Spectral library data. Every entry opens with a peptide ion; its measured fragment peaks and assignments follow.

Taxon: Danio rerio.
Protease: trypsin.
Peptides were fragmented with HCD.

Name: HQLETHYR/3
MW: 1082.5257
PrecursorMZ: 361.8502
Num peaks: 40
129.103 15
136.076 8 imm(Y)
147.113 8
155.093 24
175.119 45 y1
196.145 10
197.129 20
206.093 7
214.156 13
225.124 7
227.215 15
227.231 8
238.125 60 y3^2+
239.115 9 int TH
248.115 8 b2-18
249.099 19 b2-17
266.126 51 b2
288.649 21 y4^2+
301.131 6 int HY
321.158 11 y2-17
333.205 8
334.207 64
338.183 100 y2
344.168 15 y5-18^2+
350.172 6
355.846 11 precursor-18^3+
379.210 24 b3
456.224 7
458.216 6 y3-17
464.736 10 y7-18^2+
465.230 20 y7-17^2+
475.242 54 y3
508.253 18 b4
558.280 6 y4-18
576.291 35 y4
591.290 9 b5-18
612.412 8
687.322 11 y5-18
705.332 33 y5
818.418 7 y6
Match probability: 99%

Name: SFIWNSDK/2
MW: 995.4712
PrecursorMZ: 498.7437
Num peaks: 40
110.072 2
120.081 24 imm(F)
129.103 8 y1-18
130.087 3 y1-17
136.076 3
141.103 5
144.081 2
147.113 9 y1
157.134 8
159.092 9 imm(W)
162.092 6
185.129 3
202.083 3 int NS
207.113 100 a2
219.150 2
230.078 5
233.165 5
235.108 25 b2
262.141 6 y2
272.176 4 int IW-28
284.104 3
298.140 2
300.172 7 int IW
301.131 5 int WN
349.173 17 y3
414.215 3 int IWN
446.189 5 y4-17
463.216 23 y4
486.164 3
503.189 3 int WNSD
523.238 4
585.373 2
631.287 2 b5-17
632.269 6 y5-17
649.296 47 y5
654.279 3
742.382 2
750.283 5
762.380 39 y6
813.420 5
Match probability: 99%

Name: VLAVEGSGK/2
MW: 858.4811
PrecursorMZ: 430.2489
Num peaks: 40
129.103 7 y1-18
130.087 1 y1-17
143.118 8 int AV-28
147.113 4 y1
157.134 4 int LA-28
171.113 6 int AV
173.129 2
185.129 5 int LA
185.165 85 a2
186.125 3 y2-18
199.181 2
204.135 11 y2
213.160 37 b2
227.228 3
229.119 2 int VE
256.093 1 int EGS-18
273.157 2 y3-18
274.104 1 int EGS
284.198 9 b3
286.141 1 int VEG
291.167 10 y3
295.141 1
300.156 1 int AVE
312.168 2
330.179 3 y4-18
348.189 27 y4
357.177 2 int AVEG
416.215 1
441.210 2
444.211 2
459.221 12 y5-18
477.232 31 y5
558.294 1 y6-18
576.300 28 y6
611.315 2
629.327 5 y7-18
634.306 1
647.338 100 y7
742.409 1 y8-18
760.422 25 y8
Match probability: 99%